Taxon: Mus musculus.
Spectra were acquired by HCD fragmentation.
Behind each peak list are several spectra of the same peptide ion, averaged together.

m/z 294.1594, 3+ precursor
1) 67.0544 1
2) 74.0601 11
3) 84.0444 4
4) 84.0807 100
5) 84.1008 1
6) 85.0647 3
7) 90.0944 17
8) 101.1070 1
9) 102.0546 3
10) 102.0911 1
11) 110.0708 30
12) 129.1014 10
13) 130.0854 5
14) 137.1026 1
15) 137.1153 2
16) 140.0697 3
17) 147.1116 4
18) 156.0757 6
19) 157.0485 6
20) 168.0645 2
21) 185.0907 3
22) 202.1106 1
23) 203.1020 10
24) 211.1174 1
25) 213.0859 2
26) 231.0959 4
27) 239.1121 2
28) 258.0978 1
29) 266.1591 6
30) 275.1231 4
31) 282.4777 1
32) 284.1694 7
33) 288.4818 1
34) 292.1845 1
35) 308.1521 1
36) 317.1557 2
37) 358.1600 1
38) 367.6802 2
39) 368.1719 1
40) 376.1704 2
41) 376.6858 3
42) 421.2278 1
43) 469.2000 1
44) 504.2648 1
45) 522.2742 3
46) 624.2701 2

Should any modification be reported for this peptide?
None to report.

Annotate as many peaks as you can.
147.1116 (y1 +K); 74.0601 (y1^2); 284.1694 (y2 +H); 421.2278 (y3 +H); 211.1174 (y3^2); 522.2742 (y4 +T); 376.6858 (y6^2 +TE); 367.6802 (b6^2); 129.1014 (y1-H2O); 130.0854 (y1-NH3); 266.1591 (y2-H2O); 504.2648 (y4-H2O); 317.1557 (y5-H2O^2); 368.1719 (y6-NH3^2); 101.1070 (a1); 288.4818 (parent-NH3^3); 358.1600 (int(THH-H2O)); 376.1704 (int(THH)); 469.2000 (int(TETH)); 84.0444 (immonium E-H2O); 84.0807 (immonium K-NH3); 102.0546 (immonium E); 110.0708 (immonium H)

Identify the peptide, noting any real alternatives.
- KTETHHK: 99%

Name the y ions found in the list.
y1, y2, y3, y4 and y6.

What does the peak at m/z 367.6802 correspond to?
The peak at m/z 367.6802 belongs to b6^2, i.e. the first 6 residues (KTETHH), charge 2+.

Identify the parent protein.
Histone H2A type 1-K (H2ac15, Q8CGP7), residues 120 to 126.